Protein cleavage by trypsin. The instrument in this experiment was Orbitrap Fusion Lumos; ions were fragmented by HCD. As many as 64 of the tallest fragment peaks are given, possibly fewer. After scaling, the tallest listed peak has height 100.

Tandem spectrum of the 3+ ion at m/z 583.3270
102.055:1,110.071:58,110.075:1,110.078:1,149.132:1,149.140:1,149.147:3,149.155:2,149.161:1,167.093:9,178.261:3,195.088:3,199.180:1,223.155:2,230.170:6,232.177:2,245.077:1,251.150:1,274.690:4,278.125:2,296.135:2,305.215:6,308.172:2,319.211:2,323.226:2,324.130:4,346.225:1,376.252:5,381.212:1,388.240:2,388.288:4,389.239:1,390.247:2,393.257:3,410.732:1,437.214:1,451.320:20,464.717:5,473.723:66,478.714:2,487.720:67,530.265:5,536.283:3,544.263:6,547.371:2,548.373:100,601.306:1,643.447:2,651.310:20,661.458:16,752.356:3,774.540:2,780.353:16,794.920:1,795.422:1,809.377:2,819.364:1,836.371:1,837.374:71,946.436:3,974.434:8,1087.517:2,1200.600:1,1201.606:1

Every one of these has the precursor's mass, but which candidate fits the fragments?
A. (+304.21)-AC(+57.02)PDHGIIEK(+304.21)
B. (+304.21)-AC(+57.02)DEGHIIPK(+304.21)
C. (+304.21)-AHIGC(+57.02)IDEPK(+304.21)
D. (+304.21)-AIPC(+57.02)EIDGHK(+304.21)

The answer is B, (+304.21)-AC(+57.02)DEGHIIPK(+304.21).

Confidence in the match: 99%
Fragment assignments:
451.320: y1+
548.373: y2+
274.690: y2++
661.458: y3+
774.540: y4+
376.252: b1+
536.283: b2+
651.310: b3+
780.353: b4+
837.374: b5+
974.434: b6+
487.720: b6++
1087.517: b7+
544.263: b7++
1200.600: b8+
643.447: y3-H2O+
819.364: b5-H2O+
478.714: b6-H2O++
752.356: a4+
809.377: a5+
946.436: a6+
167.093: int. GH-CO
195.088: int. GH
223.155: int. HI-CO
245.077: int. DE
251.150: int. HI
308.172: int. GHI
324.130: int. EGH
437.214: int. EGHI
102.055: immonium E
110.071: immonium H
305.215: cleaved tag
1201.606: b8+ isotope